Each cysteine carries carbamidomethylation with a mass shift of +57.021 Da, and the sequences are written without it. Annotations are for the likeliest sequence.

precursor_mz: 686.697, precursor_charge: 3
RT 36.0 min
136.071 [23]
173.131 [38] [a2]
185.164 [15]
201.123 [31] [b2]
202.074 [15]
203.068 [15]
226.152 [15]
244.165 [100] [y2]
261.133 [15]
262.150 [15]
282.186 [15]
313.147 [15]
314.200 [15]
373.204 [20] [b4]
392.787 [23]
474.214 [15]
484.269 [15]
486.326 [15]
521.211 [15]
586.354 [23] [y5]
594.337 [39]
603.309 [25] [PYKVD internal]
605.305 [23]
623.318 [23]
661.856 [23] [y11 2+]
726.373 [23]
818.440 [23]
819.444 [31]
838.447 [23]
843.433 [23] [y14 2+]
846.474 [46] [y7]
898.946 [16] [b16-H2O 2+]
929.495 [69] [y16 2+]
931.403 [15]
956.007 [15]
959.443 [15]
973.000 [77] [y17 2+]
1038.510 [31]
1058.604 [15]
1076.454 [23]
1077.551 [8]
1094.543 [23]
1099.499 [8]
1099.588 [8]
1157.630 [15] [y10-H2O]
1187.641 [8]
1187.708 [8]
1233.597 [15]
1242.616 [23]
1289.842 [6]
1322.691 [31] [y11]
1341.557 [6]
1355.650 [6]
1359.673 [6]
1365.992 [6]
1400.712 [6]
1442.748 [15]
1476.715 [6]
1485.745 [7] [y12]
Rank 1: ISATSIYFESLPYKVDPK
Confidence: 0.90
Formula: C97H148N20O29
Share of listed intensity explained: 44%
Bond coverage: 8 of 17
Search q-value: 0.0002
Neutral mass: 2057.069 Da
Residues the ladder does not order: A3-T4, S5-I6, F8-L11, P12-Y13, K14-D16, P17-K18

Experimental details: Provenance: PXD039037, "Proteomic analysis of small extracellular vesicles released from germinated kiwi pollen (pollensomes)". The sample is from Actinidia chinensis. Extracellular vesicles (pollensomes) were isolated from the medium of kiwi pollen germinated in vitro and profiled by proteomics. The aim was to characterise the vesicle proteome and its markers such as ALIX homolog. Recorded for this sample: material: extracellular vesicles from pollen; treatment: germinated pollen; medium: germination medium (10% sucrose, boric acid, calcium nitrate). Digest: trypsin. The instrument was TripleTOF 6600.